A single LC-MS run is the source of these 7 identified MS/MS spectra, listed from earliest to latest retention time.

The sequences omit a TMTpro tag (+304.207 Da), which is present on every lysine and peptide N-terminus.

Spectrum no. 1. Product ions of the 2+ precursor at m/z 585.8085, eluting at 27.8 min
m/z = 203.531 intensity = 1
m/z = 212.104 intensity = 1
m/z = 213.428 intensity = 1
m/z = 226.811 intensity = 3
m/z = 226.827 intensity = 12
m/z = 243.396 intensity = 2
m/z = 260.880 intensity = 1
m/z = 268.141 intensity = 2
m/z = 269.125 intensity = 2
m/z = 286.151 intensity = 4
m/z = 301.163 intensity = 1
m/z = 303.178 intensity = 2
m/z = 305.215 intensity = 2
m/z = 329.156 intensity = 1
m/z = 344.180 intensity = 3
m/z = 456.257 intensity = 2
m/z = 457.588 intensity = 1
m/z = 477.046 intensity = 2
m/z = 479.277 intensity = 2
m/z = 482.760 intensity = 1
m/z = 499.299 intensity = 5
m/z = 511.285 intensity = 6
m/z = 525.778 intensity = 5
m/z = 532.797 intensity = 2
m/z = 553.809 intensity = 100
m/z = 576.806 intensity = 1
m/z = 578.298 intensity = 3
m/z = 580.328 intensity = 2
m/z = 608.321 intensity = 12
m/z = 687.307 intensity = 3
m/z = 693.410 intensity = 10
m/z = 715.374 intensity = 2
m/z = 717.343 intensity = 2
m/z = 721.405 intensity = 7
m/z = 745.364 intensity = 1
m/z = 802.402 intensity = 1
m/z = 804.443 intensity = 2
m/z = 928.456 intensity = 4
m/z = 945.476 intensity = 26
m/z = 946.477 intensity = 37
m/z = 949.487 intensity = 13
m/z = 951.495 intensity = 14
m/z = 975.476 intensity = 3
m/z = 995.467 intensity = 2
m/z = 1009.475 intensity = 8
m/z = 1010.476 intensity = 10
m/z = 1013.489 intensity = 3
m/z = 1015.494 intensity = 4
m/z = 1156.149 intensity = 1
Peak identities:
553.81  parent-CH4SO 2+
608.32  b3
693.41  a4
721.41  b4
499.30  y4-CH4SO
286.15  y2-NH3
303.18  y2
305.22  tag ion
715.37  y6-CH4SO
804.44  b5-CH4SO
580.33  a3
479.28  b2
576.81  parent-H2O 2+
Sequence: SSEIM(+15.99)QR
Confidence: strong
Runners-up: n/a
Modified residues: oxidation on M5 | Elemental formula: C41[13C]7H84N12[15N]2O17S | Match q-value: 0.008 | Organism: Bdellovibrio bacteriovorus

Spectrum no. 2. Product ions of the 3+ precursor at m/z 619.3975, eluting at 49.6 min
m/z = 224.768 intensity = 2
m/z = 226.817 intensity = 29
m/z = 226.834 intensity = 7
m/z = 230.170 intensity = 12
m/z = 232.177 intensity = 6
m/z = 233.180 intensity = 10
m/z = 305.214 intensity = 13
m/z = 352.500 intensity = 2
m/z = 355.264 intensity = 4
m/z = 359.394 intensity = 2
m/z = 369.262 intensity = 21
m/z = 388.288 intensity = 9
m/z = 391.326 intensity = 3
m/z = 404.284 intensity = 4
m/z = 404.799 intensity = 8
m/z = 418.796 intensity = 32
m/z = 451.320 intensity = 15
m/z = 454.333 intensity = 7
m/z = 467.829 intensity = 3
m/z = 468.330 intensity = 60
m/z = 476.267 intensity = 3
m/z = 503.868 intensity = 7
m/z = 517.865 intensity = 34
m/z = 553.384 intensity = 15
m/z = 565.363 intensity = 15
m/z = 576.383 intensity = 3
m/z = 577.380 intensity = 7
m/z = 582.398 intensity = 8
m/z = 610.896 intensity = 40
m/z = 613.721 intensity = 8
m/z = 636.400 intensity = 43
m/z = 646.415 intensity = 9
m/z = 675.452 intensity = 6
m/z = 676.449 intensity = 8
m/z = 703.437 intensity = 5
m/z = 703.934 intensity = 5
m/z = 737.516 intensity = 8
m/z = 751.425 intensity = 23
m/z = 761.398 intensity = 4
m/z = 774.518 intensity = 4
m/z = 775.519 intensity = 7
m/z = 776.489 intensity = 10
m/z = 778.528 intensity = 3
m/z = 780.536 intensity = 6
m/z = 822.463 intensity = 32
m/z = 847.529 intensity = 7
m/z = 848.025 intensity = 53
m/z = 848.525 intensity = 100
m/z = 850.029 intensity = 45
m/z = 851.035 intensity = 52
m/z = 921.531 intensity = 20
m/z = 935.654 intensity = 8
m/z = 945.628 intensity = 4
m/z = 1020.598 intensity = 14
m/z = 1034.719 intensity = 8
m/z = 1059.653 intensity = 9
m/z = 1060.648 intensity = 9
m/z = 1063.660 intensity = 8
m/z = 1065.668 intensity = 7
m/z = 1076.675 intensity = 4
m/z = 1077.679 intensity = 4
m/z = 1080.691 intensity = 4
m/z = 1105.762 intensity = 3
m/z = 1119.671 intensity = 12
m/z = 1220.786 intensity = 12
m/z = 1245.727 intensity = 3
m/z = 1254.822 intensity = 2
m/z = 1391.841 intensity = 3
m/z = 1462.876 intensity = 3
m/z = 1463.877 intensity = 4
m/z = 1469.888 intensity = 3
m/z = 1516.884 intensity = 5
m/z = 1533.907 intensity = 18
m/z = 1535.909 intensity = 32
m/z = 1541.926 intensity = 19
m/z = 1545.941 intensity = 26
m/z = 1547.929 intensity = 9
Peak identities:
468.33  b3 2+
636.40  y3
610.90  b6 2+
517.87  b4 2+
822.46  y5
418.80  b2 2+
751.43  y4
369.26  b1 2+
921.53  y6
451.32  y1
565.36  y2
553.38  b5 2+
1020.60  y7
305.21  tag ion
1119.67  y8
1220.79  b6
646.42  b7 2+
1034.72  b4
613.72  parent-NH3 3+
737.52  b1
935.65  b3
703.93  b8 2+ 13C
703.44  b8 2+
1105.76  b5
Sequence: KVVVADANK
Confidence: very strong
Runners-up: n/a
Modified residues: only the fixed ones | Elemental formula: C65[13C]21H149N15[15N]6O22 | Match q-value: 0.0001 | Organism: Bdellovibrio bacteriovorus

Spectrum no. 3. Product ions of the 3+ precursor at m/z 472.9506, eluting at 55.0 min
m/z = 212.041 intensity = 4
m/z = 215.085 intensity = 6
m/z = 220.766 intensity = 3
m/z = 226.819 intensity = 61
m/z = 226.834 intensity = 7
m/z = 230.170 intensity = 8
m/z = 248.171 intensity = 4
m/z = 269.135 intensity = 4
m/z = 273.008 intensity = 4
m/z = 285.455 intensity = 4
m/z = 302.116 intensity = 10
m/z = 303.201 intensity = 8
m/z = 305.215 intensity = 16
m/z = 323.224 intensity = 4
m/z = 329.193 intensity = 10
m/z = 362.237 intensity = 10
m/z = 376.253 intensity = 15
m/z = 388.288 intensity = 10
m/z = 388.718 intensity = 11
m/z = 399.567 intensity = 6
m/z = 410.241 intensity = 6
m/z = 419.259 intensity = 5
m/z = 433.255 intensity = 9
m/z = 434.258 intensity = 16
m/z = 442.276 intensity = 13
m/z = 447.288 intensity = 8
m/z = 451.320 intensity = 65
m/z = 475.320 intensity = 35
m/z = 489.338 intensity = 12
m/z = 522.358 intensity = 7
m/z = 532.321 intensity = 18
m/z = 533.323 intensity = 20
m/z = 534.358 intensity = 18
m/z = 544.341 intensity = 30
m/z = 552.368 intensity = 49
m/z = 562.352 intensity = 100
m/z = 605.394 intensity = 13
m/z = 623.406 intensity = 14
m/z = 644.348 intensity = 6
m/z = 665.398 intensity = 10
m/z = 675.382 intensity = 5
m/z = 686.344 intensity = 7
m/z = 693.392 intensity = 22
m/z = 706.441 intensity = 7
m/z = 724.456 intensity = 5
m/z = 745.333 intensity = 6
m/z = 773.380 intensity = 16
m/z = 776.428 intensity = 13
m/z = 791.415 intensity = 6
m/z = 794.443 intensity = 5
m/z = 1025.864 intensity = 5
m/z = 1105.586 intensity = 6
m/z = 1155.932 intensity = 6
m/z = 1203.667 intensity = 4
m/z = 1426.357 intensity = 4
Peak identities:
562.35  b3
451.32  y1
552.37  y2
475.32  b2
544.34  b3-H2O
693.39  b4
534.36  a3
305.22  tag ion
623.41  y3
605.39  y3-H2O
776.43  b5-H2O
362.24  b1
665.40  a4
303.20  y3-H2O 2+
706.44  y4-H2O
794.44  b5
724.46  y4
675.38  b4-H2O
Sequence: GLSMTATK
Confidence: very strong
Runners-up: n/a
Modified residues: only the fixed ones | Elemental formula: C49[13C]14H111N11[15N]4O18S | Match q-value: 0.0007 | Organism: Bdellovibrio bacteriovorus
Likely also present: EVISEDIGPR/3 at m/z 473.60, with y3 329.19, y4 442.28, b2 533.32, y6 686.34, y7 773.38

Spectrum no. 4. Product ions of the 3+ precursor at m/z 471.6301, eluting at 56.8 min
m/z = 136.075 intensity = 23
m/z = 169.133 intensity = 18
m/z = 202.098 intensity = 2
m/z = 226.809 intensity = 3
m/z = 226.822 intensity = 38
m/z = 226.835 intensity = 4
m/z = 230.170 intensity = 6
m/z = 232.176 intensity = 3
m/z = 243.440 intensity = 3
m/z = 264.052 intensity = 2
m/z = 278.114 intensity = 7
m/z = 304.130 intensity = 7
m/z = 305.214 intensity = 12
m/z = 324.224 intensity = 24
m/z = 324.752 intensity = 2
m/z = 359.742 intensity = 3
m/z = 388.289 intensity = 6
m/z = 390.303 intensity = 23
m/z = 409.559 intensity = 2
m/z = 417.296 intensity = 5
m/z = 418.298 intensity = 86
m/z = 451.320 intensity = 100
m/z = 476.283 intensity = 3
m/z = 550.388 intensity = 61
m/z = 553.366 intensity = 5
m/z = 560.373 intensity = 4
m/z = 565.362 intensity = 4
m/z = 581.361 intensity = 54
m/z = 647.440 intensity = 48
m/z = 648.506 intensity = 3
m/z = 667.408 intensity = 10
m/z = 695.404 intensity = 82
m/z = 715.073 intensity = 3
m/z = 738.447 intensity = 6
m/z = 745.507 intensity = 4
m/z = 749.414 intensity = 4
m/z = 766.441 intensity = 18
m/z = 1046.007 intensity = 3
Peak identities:
451.32  y1
418.30  b1
695.40  b3
550.39  y2
581.36  b2
647.44  y3
324.22  y3 2+
136.08  imm. Y
390.30  a1
766.44  b4
305.21  tag ion
667.41  a3
278.11  internal YN
738.45  a4
553.37  a2
749.41  b4-NH3
359.74  y4 2+
Sequence: IYNAPVK
Confidence: very strong
Runners-up: n/a
Modified residues: only the fixed ones | Elemental formula: C54[13C]14H111N11[15N]4O16 | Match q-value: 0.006 | Organism: Bdellovibrio bacteriovorus

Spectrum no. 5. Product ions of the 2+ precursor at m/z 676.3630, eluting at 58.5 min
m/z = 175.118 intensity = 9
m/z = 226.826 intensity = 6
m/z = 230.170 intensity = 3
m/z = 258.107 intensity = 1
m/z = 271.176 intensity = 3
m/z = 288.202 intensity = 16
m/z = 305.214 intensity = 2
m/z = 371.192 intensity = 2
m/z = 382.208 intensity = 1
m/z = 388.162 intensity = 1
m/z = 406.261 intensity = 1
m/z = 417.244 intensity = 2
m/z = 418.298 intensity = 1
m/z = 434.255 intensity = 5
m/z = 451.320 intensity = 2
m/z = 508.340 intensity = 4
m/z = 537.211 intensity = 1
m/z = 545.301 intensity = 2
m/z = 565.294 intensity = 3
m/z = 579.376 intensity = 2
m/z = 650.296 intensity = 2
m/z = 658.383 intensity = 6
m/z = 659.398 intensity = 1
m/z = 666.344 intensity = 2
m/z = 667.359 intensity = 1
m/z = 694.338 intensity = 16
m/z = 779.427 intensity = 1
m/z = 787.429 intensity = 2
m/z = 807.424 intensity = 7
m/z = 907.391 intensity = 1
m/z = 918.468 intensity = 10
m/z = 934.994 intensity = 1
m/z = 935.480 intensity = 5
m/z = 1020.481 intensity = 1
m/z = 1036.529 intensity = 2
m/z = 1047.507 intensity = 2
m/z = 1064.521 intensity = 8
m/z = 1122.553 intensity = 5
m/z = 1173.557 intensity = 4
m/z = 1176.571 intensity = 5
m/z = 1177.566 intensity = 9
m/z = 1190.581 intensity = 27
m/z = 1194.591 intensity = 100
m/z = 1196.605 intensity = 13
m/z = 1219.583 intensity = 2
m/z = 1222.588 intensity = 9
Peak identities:
694.34  b3
288.20  y2
918.47  y7
175.12  y1
1064.52  b6
807.42  b4
658.38  y5
935.48  b5
434.26  b1
565.29  b2
271.18  y2-NH3
305.21  tag ion
666.34  a3
371.19  internal EIQ
545.30  y4
417.24  y3
787.43  y6
1036.53  a6
667.36  parent-H2O 2+
779.43  a4
406.26  a1
Sequence: EMEIQELR
Confidence: very strong
Runners-up: n/a
Modified residues: only the fixed ones | Elemental formula: C51[13C]7H99N13[15N]2O19S | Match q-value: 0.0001 | Organism: Bdellovibrio bacteriovorus

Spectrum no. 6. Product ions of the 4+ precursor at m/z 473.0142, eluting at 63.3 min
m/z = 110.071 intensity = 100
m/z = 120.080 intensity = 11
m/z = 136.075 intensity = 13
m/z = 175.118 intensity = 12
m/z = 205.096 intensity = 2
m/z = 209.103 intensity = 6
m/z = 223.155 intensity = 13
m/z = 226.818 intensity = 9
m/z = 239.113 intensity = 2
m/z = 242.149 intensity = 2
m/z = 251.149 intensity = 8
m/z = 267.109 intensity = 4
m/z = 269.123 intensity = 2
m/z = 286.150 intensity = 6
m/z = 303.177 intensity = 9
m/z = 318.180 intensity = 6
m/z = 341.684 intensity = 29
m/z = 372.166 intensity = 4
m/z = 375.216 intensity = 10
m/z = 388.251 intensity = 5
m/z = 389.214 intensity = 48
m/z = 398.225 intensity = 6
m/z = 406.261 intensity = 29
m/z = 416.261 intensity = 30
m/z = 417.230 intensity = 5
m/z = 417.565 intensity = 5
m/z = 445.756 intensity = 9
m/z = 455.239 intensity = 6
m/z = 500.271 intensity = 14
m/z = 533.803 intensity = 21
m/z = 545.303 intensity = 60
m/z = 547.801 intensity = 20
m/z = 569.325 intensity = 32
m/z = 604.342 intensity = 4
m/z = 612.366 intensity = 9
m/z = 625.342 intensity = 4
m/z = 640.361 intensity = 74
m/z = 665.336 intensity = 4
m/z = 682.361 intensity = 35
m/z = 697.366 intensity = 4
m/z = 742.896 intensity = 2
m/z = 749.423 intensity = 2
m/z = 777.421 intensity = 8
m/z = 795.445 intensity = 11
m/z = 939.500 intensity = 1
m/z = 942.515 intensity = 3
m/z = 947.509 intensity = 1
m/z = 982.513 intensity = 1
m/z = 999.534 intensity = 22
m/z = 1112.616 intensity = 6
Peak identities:
110.07  imm. H
640.36  b3
545.30  y4
389.21  b4 2+
682.36  y5
569.33  b2
416.26  y3
406.26  b1
341.68  y5 2+
999.53  y8
547.80  b7 2+
500.27  y8 2+
136.08  imm. Y
223.16  internal HI-CO
175.12  y1
795.45  y6
120.08  imm. F
612.37  a3
303.18  y2
445.76  b5 2+
777.42  b4
251.15  internal HI
286.15  y2-NH3
1112.62  y9
398.23  y6 2+
209.10  internal AH
318.18  internal IGF
455.24  internal HIGF
417.57  y10 3+ 13C
417.23  y10 3+
604.34  b8 2+
267.11  internal HE
625.34  y10 2+
665.34  y5-NH3
372.17  internal YAH
942.52  y7
205.10  internal GF
239.11  internal HE-CO
242.15  internal LQ
749.42  a4
982.51  y8-NH3
Sequence: TYAHIGFLHELQR
Confidence: very strong
Runners-up: n/a
Modified residues: only the fixed ones | Elemental formula: C81[13C]7H134N22[15N]2O22 | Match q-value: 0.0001 | Organism: Bdellovibrio bacteriovorus

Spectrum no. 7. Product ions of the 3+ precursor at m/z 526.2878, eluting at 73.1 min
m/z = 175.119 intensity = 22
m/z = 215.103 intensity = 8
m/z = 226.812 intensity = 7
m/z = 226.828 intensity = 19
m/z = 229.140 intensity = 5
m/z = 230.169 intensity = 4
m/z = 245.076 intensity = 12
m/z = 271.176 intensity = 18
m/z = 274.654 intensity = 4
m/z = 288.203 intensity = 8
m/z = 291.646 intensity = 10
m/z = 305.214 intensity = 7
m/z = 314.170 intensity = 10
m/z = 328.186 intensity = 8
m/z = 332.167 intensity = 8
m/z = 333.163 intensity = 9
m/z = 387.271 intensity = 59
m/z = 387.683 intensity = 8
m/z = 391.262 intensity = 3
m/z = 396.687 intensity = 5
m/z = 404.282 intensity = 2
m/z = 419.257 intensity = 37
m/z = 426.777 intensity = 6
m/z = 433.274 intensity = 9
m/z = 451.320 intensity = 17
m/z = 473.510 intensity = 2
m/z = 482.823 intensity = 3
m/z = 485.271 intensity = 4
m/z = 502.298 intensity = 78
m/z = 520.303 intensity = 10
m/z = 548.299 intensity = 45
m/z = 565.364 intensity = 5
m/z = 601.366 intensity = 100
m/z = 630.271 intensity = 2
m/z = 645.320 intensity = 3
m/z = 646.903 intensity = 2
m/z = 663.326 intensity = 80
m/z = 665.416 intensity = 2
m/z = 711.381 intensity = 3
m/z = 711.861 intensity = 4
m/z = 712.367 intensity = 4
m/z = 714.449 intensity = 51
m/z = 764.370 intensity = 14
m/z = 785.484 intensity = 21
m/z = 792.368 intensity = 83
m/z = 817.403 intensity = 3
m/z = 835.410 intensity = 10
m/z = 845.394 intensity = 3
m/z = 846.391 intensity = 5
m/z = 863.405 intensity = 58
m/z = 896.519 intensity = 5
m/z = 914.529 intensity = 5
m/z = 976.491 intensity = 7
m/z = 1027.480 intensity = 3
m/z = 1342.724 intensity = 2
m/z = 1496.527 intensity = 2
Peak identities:
601.37  y5
792.37  b4
663.33  b3
502.30  y4
387.27  y3
863.41  b5
714.45  y6
548.30  b2
419.26  b1
175.12  y1
785.48  y7
271.18  y2-NH3
764.37  a4
245.08  internal ED
520.30  a2
314.17  internal EAL
835.41  a5
328.19  internal LVD
215.10  internal VD
288.20  y2
976.49  b6
305.21  tag ion
896.52  y8-H2O
914.53  y8
485.27  y4-NH3
391.26  a1
845.39  b5-H2O
645.32  b3-H2O
Sequence: NEDEALVDVLR
Confidence: very strong
Runners-up: n/a
Modified residues: only the fixed ones | Elemental formula: C61[13C]7H114N16[15N]2O24 | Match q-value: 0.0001 | Organism: Bdellovibrio bacteriovorus

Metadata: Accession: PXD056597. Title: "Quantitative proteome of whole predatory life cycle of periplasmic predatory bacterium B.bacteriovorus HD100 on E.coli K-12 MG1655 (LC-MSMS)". The sample material stems from Bdellovibrio bacteriovorus HD100. Experimental condition: strain: HD100 and K-12 MG1655; material: cell pellet; genotype: wild type; medium: Ca/HEPES buffer. Digestion enzyme: trypsin. The experiment used Orbitrap Fusion Lumos as its mass spectrometer.